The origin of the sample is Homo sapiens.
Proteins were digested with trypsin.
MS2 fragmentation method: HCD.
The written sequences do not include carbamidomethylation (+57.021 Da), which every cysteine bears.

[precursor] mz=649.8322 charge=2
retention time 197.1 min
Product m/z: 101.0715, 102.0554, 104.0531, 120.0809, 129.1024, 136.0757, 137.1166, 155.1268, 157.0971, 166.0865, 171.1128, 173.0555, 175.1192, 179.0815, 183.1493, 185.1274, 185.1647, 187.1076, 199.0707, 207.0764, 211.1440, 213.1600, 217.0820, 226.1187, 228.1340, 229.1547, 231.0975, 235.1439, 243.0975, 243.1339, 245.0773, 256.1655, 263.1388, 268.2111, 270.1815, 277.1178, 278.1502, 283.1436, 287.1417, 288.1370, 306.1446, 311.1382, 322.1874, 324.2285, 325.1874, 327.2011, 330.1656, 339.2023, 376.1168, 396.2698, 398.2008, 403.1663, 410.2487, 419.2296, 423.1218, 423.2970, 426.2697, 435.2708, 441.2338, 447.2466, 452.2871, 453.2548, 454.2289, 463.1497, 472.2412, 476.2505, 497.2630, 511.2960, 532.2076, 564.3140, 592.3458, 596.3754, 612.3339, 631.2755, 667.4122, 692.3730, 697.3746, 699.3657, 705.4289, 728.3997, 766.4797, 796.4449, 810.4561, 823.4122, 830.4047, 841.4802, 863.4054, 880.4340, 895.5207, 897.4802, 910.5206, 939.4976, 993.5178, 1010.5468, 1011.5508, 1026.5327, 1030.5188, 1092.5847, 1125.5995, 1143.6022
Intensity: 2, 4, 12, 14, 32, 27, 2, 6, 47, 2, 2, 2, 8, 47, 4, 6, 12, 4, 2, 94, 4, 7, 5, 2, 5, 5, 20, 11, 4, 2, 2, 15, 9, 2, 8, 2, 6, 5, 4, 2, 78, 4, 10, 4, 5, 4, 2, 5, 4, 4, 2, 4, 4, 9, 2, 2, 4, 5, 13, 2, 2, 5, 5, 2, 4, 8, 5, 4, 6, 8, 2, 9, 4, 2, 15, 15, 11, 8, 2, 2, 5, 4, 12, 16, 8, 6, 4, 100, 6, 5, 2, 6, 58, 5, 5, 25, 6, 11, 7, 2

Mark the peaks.
880.4340 = y7, 207.0764 = b1, 306.1446 = b2, 993.5178 = y8, 179.0815 = a1, 136.0757 = imm Y, 823.4122 = y6, 692.3730 = y5, 120.0809 = imm F, 185.1647 = internal VL-CO, 104.0531 = imm M, 1092.5847 = y9, 322.1874 = y2, 419.2296 = b3, 270.1815 = internal VLG, 564.3140 = y4, 476.2505 = b4, 175.1192 = y1, 213.1600 = internal VL, 278.1502 = a2, 435.2708 = y3, 497.2630 = y8 2+, 102.0554 = imm E, 863.4054 = y7-NH3, 171.1128 = internal LG, 288.1370 = b2-H2O, 243.1339 = internal EL, 101.0715 = imm Q

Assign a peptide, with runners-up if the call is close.
[Carbamyl]-YVLGMQELFR
Confidence in the match: high